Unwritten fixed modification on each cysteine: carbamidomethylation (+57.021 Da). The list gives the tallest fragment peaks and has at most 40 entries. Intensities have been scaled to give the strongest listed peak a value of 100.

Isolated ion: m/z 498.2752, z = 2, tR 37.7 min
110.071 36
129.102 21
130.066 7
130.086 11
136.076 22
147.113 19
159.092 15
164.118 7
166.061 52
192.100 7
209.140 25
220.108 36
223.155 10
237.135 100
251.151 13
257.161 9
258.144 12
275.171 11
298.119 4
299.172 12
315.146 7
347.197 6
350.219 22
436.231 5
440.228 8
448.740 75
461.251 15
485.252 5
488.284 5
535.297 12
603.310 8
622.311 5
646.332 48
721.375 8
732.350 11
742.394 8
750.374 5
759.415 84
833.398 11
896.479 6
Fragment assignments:
- b2, 237.135
- y6, 759.415
- y7^2, 448.740
- y5, 646.332
- immonium H, 110.071
- a2, 209.140
- b3, 350.219
- y1-18, 129.102
- y1, 147.113
- y3, 461.251
- immonium W, 159.092
- int(HL), 251.151
- y2-17, 258.144
- b5, 535.297
- int(LGQ), 299.172
- y1-17, 130.086
- y2, 275.171
- int(HL-28), 223.155
- y2-18, 257.161
- y6-17, 742.394
- y7-17^2, 440.228
- b6, 721.375
- int(QW), 315.146
- y7, 896.479
- int(HLGQ), 436.231
- int(LGQW), 485.252
Hits:
  VHLGQWQK, 99%
Modified residues: none; Calculated monoisotopic mass: 994.5348 Da; Error: +1.0 ppm; Protein match: Chitin-binding type-3 domain-containing protein (RvY_12483-1, A0A1D1VTF5); Protein's organism: Ramazzottius varieornatus
Likely co-fragmented peptide: YTEDGGNLK, charge 2, m/z 498.74; its peaks: y5 488.284, y6 603.310, y7 732.350, y8 833.398

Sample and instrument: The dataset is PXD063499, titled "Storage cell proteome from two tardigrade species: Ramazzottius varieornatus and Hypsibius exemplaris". The study covers Ramazzottius varieornatus and Hypsibius exemplaris. Digested with trypsin. The peptide ions were fragmented by HCD; the mass spectrometer was Orbitrap Exploris 480.